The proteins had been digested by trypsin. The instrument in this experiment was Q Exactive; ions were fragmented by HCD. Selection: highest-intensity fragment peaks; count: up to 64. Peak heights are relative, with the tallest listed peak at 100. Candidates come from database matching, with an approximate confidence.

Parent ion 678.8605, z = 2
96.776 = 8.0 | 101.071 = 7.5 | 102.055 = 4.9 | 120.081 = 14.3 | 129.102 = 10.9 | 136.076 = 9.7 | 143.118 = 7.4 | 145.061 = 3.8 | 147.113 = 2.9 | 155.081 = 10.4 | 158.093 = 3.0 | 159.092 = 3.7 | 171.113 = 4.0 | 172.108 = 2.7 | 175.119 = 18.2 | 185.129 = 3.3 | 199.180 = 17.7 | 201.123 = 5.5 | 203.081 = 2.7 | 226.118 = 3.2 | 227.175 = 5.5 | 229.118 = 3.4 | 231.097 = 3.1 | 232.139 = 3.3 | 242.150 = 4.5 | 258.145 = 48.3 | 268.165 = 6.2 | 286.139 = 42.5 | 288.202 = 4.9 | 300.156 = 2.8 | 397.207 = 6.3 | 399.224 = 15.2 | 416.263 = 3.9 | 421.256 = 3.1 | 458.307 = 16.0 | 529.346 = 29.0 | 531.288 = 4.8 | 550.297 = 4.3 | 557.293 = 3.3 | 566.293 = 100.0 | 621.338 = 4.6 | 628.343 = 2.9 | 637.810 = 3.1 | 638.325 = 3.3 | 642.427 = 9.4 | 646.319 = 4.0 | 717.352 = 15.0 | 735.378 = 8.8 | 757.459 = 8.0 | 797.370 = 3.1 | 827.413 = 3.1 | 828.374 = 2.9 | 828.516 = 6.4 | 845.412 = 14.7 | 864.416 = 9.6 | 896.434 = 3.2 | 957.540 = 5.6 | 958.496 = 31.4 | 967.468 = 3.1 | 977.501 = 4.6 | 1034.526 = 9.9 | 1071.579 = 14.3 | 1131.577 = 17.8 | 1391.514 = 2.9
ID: (+57.02)-DLILQADDQLR
Confidence: low
Next best: D(+57.02)LILQADDQLR [very low]
The peaks do not settle the modification site.
Neutral mass: 1355.706 Da
Peak assignments for the leading candidate:
96.776 = 8.0 unknown | 101.071 = 7.5 imm(Q) | 102.055 = 4.9 unknown | 120.081 = 14.3 unknown | 129.102 = 10.9 unknown | 136.076 = 9.7 unknown | 143.118 = 7.4 unknown | 145.061 = 3.8 a1 | 147.113 = 2.9 unknown | 155.081 = 10.4 unknown | 158.093 = 3.0 y1-17 | 159.092 = 3.7 unknown | 171.113 = 4.0 unknown | 172.108 = 2.7 unknown | 175.119 = 18.2 y1 | 185.129 = 3.3 unknown | 199.180 = 17.7 unknown | 201.123 = 5.5 unknown | 203.081 = 2.7 unknown | 226.118 = 3.2 unknown | 227.175 = 5.5 unknown | 229.118 = 3.4 unknown | 231.097 = 3.1 unknown | 232.139 = 3.3 unknown | 242.150 = 4.5 unknown | 258.145 = 48.3 a2 | 268.165 = 6.2 unknown | 286.139 = 42.5 b2 | 288.202 = 4.9 y2 | 300.156 = 2.8 unknown | 397.207 = 6.3 unknown | 399.224 = 15.2 b3 | 416.263 = 3.9 y3 | 421.256 = 3.1 unknown | 458.307 = 16.0 unknown | 529.346 = 29.0 unknown | 531.288 = 4.8 y4 | 550.297 = 4.3 unknown | 557.293 = 3.3 unknown | 566.293 = 100.0 unknown | 621.338 = 4.6 unknown | 628.343 = 2.9 unknown | 637.810 = 3.1 unknown | 638.325 = 3.3 unknown | 642.427 = 9.4 unknown | 646.319 = 4.0 y5 | 717.352 = 15.0 y6 | 735.378 = 8.8 unknown | 757.459 = 8.0 unknown | 797.370 = 3.1 unknown | 827.413 = 3.1 unknown | 828.374 = 2.9 unknown | 828.516 = 6.4 unknown | 845.412 = 14.7 y7 | 864.416 = 9.6 unknown | 896.434 = 3.2 unknown | 957.540 = 5.6 unknown | 958.496 = 31.4 y8 | 967.468 = 3.1 unknown | 977.501 = 4.6 unknown | 1034.526 = 9.9 unknown | 1071.579 = 14.3 y9 | 1131.577 = 17.8 unknown | 1391.514 = 2.9 unknown